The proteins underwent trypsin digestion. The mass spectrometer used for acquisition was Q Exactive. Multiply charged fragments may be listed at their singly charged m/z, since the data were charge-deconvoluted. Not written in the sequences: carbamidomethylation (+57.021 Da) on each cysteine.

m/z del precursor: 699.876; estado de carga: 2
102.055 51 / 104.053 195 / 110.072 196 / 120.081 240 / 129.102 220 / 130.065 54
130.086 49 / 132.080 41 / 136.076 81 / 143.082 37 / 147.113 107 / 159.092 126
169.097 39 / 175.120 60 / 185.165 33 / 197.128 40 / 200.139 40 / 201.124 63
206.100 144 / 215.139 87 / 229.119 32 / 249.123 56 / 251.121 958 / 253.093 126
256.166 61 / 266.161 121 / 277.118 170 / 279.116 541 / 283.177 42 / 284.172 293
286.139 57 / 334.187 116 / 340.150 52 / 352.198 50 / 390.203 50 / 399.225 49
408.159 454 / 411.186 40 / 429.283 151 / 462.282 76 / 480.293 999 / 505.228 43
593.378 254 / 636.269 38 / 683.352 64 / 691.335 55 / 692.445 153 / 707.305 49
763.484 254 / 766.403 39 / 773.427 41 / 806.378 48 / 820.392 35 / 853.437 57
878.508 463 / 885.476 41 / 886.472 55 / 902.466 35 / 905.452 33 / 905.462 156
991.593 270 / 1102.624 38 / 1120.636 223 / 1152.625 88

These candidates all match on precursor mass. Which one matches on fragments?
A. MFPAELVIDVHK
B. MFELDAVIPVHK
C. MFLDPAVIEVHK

It is B, MFELDAVIPVHK. The counts of b and y ions that match are 4 for A, 14 for B and 4 for C.

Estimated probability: 99%
Marked peaks: 147.113 -> y1 | 284.172 -> y2 | 480.293 -> y4 | 593.378 -> y5 | 692.445 -> y6 | 763.484 -> y7 | 878.508 -> y8 | 991.593 -> y9 | 1120.636 -> y10 | 279.116 -> b2 | 408.159 -> b3 | 636.269 -> b5 | 707.305 -> b6 | 806.378 -> b7 | 129.102 -> y1-H2O | 130.086 -> y1-NH3 | 266.161 -> y2-H2O | 462.282 -> y4-H2O | 1102.624 -> y10-H2O | 251.121 -> a2 | 197.128 -> internal PV | 201.124 -> internal LD-CO | 229.119 -> internal LD | 249.123 -> internal FE-CO | 277.118 -> internal FE | 286.139 -> internal DAV | 334.187 -> internal PVH | 390.203 -> internal FEL | 399.225 -> internal LDAV | 505.228 -> internal FELD | 102.055 -> Imm-E | 104.053 -> Imm-M | 110.072 -> Imm-H | 120.081 -> Imm-F